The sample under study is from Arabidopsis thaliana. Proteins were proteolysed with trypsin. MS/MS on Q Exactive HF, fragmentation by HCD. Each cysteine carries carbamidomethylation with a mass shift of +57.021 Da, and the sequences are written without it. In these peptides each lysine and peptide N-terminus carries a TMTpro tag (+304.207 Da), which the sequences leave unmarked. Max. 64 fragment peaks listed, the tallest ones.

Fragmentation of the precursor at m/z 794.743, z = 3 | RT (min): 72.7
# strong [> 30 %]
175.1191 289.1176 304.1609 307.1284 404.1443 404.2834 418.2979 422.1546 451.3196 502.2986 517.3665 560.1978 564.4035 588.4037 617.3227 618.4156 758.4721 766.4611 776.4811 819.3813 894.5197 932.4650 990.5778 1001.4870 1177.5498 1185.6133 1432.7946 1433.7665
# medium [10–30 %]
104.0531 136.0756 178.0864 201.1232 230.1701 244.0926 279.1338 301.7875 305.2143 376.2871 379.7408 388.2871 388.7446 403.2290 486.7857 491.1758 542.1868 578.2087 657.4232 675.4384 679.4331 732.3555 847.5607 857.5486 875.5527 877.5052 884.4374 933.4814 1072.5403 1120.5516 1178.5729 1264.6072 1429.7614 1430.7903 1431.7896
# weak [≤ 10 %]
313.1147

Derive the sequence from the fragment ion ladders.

The precursor ion at m/z 794.743 carries charge 3+, so its neutral mass is 2381.207 Da.

y series | from C-terminus | start H2O + H+ (19.018):
y1 175.1191: +156.1013 = R
y2 304.1609: +129.0418 = E
y3 403.2290: +99.0681 = V
y4 502.2986: +99.0696 = V
y5 617.3227: +115.0241 = D
y6 732.3555: +115.0328 = D
y7 819.3813: +87.0258 = S
y8 932.4650: +113.0837 = L/I
y 1177.5498: +245.0848 = a gap (could be M + N, in either order)
Remainder from the last y ion to MH+: 1204.66 = an unread stretch

b series read N-terminus first; origin at a proton (1.007):
b1 418.2979: +417.2906 = L/I with the terminal +304.21
b2 517.3665: +99.0686 = V
b3 618.4156: +101.0491 = T
b4 675.4384: +57.0228 = G
b5 776.4811: +101.0427 = T
b6 875.5527: +99.0716 = V
b7 990.5778: +115.0251 = D

Given the precursor mass, the b ion at 990.5778 and the y ion at 1177.5498 break bonds that are 215.09 apart: a gap (could be N + T, or Q + S, in either order)

Reading, N- to C-terminus: LVTGTVD<215.09><245.0848>LSDDVVER (unresolved stretches are given as masses). Each L may be isoleucine.

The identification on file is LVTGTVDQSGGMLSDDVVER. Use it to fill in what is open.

- QS: calculated 215.091, observed 215.09
- GGM: calculated 245.083, observed 245.0848
The peptide's calculated mass is 2381.207 Da.

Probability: 0.99
Fragment ions:
175.1191: y1
304.1609: y2
403.2290: y3
502.2986: y4
617.3227: y5
732.3555: y6
819.3813: y7
932.4650: y8
1177.5498: y11
418.2979: b1
517.3665: b2
618.4156: b3
675.4384: b4
776.4811: b5
875.5527: b6
990.5778: b7
657.4232: b4-H2O
758.4721: b5-H2O
857.5486: b6-H2O
847.5607: a6
201.1232: VT internal
244.0926: DQ internal
104.0531: imm(M)
305.2143: tag ion